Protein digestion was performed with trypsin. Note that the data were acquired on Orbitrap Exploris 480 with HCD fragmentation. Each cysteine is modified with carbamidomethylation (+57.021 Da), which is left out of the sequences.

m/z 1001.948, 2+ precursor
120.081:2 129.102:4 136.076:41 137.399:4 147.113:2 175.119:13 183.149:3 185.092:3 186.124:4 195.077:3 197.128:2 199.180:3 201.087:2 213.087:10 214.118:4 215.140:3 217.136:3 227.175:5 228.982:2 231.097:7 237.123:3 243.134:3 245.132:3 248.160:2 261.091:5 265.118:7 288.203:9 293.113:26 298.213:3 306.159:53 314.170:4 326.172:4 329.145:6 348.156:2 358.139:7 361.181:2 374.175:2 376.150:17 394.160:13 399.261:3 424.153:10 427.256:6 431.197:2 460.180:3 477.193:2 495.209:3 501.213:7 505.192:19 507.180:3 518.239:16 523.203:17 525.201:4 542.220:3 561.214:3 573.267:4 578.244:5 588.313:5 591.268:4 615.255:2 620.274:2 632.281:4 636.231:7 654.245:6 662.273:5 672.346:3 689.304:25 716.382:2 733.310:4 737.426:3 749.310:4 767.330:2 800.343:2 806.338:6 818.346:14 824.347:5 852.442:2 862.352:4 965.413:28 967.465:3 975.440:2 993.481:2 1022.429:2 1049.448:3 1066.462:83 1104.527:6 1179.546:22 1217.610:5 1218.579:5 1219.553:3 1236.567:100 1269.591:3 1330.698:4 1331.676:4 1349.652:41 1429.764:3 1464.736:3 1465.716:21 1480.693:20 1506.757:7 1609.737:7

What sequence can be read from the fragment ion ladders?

The precursor, m/z 1001.948 with charge state 2+, has neutral mass 2001.881 Da.

y ladder from the C-terminus, baseline water + proton = 19.018:
y1 175.119: +156.101 = R
y2 306.159: +131.040 = M
y4 518.239: +212.080 = perhaps D + P (order unknown)
y5 632.281: +114.042 = N
y6 689.304: +57.023 = G
y7 818.346: +129.042 = E
y8 965.413: +147.067 = F
y9 1066.462: +101.049 = T
y10 1179.546: +113.084 = L/I
y11 1236.567: +57.021 = G
y12 1349.652: +113.085 = L/I
y13 1480.693: +131.041 = M
y14 1609.737: +129.044 = E
Step from the final y ion to the whole peptide (MH+): 393.15 = a gap that this step does not resolve

b series read N-terminus first; origin at a proton (1.007):
b2 231.097: +230.090 = perhaps E + T, or M + V (order unknown)
b3 394.160: +163.063 = Y
b4 523.203: +129.043 = E
b5 654.245: +131.042 = M
b6 767.330: +113.085 = L/I
b7 824.347: +57.017 = G

Putting the steps together: <230.090>YEMLGLTFEGN<212.080>MR. This is not a full sequence. L stands for leucine or isoleucine, which have the same mass.

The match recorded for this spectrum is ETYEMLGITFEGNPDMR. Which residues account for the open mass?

230.090: ET, 230.090 by calculation
212.080: PD, 212.080 by calculation
Total: 2001.881 Da calculated, 2001.881 Da from the precursor.

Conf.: 0.99
Labelled peaks: 120.081 [immonium F]; 136.076 [immonium Y]; 175.119 [y1]; 197.128 [IT-H2O internal]; 213.087 [b2-H2O]; 215.140 [IT internal]; 217.136 [ML-CO internal]; 231.097 [b2]; 237.123 [TY-CO internal]; 245.132 [ML internal]; 261.091 [EM internal]; 265.118 [TY internal]; 293.113 [YE internal]; 306.159 [y2]; 374.175 [EML internal]; 376.150 [b3-H2O]; 394.160 [b3]; 424.153 [YEM internal]; 431.197 [EMLG internal]; 495.209 [a4]; 501.213 [y4-NH3]; 505.192 [b4-H2O]; 518.239 [y4]; 523.203 [b4]; 525.201 [TYEM internal]; 615.255 [y5-NH3]; 632.281 [y5]; 636.231 [b5-H2O]; 654.245 [b5]; 689.304 [y6]; 749.310 [b6-H2O]; 767.330 [b6]; 806.338 [b7-H2O]; 818.346 [y7]; 824.347 [b7]; 965.413 [y8]; 1066.462 [y9]; 1179.546 [y10]; 1236.567 [y11]; 1349.652 [y12]; 1480.693 [y13]; 1609.737 [y14]